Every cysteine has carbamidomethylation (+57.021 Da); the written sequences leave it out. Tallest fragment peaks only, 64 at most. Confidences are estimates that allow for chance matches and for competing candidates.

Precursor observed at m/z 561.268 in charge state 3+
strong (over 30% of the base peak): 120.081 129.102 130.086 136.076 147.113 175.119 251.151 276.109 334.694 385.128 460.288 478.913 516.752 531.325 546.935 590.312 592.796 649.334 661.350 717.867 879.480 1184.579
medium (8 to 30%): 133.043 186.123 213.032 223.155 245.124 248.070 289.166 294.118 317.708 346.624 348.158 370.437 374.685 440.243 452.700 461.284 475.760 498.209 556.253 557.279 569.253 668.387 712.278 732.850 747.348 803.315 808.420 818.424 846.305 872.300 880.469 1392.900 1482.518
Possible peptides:
  SCHLAM(diox)APNHAVVSR [0.90]
Modifications: dioxidation on M6 | Chemical formula: C68H112N24O22S2 | Cleavages seen: 10 of 14 | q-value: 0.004 | Protein: Lactotransferrin (LTF, P02788) | Position in protein: 607-621 | Protein's organism: Homo sapiens | Neutral mass: 1680.782 Da | Order taken from the database: S1-C2, P8-N9, V12-S14
Peak assignments: 531.325 = y5+, 592.796 = y11++, 385.128 = b3+, 460.288 = y4+, 879.480 = y8+, 478.913 = y13+++, 717.867 = y13++, 649.334 = y12++, 251.151 = HL internal, 175.119 = y1+, 334.694 = y6++, 1184.579 = y11+, 223.155 = HL-CO internal, 668.387 = y6+, 440.243 = y8++, 133.043 = immonium C(cam), 348.158 = LAM(diox) internal, 498.209 = b4+, 557.279 = y10++, 569.253 = b5+, 803.315 = b7+, 248.070 = b2+, 475.760 = y9++, 245.124 = y2-NH3+

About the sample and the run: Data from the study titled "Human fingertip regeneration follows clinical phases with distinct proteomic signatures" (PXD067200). Source organism: Homo sapiens. Conditions of this sample: material: wound fluid; clinical group: fingertip amputation wound; treatment: silicone finger cap. The proteins had been digested by trypsin. These spectra were measured on Q Exactive HF.